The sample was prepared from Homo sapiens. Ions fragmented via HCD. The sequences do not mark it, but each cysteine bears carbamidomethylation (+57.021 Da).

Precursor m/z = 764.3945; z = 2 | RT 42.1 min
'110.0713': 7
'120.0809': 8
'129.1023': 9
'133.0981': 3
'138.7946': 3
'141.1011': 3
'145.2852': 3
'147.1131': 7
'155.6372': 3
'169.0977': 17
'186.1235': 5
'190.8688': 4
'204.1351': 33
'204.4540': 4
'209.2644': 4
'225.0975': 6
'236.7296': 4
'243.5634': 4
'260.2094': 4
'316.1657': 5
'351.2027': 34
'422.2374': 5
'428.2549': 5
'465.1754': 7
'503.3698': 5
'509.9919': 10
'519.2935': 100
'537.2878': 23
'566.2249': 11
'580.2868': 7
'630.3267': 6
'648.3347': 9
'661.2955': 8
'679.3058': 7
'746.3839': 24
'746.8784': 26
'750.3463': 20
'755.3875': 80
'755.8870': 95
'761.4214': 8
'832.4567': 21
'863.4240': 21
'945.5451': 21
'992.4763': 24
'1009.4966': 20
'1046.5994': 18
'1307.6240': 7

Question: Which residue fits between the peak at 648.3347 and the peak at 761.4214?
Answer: Taking the difference yields 113.0867, in agreement with leucine or isoleucine (L/I), residue mass 113.0841.

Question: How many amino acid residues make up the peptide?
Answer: Residue count: 14.

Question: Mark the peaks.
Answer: [(147.1131, "y1 +K"), (204.1351, "y2 +G"), (351.2027, "y3 +F"), (422.2374, "y4 +A"), (519.2935, "y5 +P"), (648.3347, "y6 +E"), (761.4214, "y7 +L"), (832.4567, "y8 +A"), (945.5451, "y9 +L"), (1046.5994, "y10 +T"), (1009.4966, "b9"), (129.1023, "y1-H2O"), (186.1235, "y2-H2O"), (630.3267, "y6-H2O"), (465.1754, "b4-NH3"), (566.2249, "b5-NH3"), (679.3058, "b6-NH3"), (750.3463, "b7-NH3"), (863.4240, "b8-NH3"), (992.4763, "b9-NH3"), (580.2868, "b11-H2O(2+)"), (1307.6240, "b12-NH3"), (755.3875, "precursor-H2O(2+)"), (755.8870, "precursor-NH3(2+)"), (141.1011, "internal PA-CO"), (169.0977, "internal PA"), (225.0975, "internal SH"), (316.1657, "internal PAF"), (110.0713, "immonium H"), (120.0809, "immonium F")]

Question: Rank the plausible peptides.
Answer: QESHTLALEPAFGK
Estimated confidence: 99%

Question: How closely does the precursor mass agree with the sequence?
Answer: Referenced to the computed m/z of 764.3937, the error is +1.0 ppm.

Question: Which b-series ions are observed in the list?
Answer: b9.